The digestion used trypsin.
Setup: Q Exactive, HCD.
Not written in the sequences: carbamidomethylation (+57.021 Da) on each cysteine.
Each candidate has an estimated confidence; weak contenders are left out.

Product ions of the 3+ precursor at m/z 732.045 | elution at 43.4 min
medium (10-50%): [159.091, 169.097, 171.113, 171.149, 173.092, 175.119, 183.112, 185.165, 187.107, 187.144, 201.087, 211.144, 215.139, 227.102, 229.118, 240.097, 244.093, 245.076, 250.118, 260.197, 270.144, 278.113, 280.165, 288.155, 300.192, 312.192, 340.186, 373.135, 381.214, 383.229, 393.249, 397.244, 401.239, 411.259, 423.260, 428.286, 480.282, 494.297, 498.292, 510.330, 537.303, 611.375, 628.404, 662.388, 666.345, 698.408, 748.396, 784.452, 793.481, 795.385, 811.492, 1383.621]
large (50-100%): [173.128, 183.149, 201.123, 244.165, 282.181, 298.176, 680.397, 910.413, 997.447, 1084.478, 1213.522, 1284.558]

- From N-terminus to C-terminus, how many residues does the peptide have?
  20 residues long.

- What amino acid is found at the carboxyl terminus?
  Lysine (K)

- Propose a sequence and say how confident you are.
  ISVTPISLVAESSDEENYIK
Confidence: 99%
Competing matches: n/a

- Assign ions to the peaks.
  - 169.10: internal SV-H2O
- 171.11: internal VA
- 173.09: internal AE-CO
- 173.13: a2
- 183.11: b2-H2O
- 183.15: internal PI-CO
- 187.11: internal SV
- 201.09: internal AE
- 201.12: b2
- 211.14: internal PI
- 244.09: internal EN
- 245.08: internal DE
- 250.12: internal NY-CO
- 260.20: y2
- 270.14: internal SVT-H2O
- 278.11: internal NY
- 280.17: internal VTP-H2O
- 282.18: b3-H2O
- 288.16: internal SVT
- 298.18: internal VTP
- 300.19: b3
- 312.19: internal TPI
- 373.14: internal EEN
- 383.23: b4-H2O
- 401.24: b4
- 411.26: internal VTPI
- 423.26: y3
- 480.28: b5-H2O
- 498.29: b5
- 510.33: internal PISLV
- 537.30: y4
- 611.38: b6
- 666.35: y5
- 680.40: b7-H2O
- 698.41: b7
- 793.48: b8-H2O
- 795.39: y6
- 811.49: b8
- 910.41: y7
- 997.45: y8
- 1084.48: y9
- 1213.52: y10
- 1284.56: y11
- 1383.62: y12

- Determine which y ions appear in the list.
  y2, y3, y4, y5, y6, y7, y8, y9, y10, y11 and y12.

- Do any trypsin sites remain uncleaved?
  None present.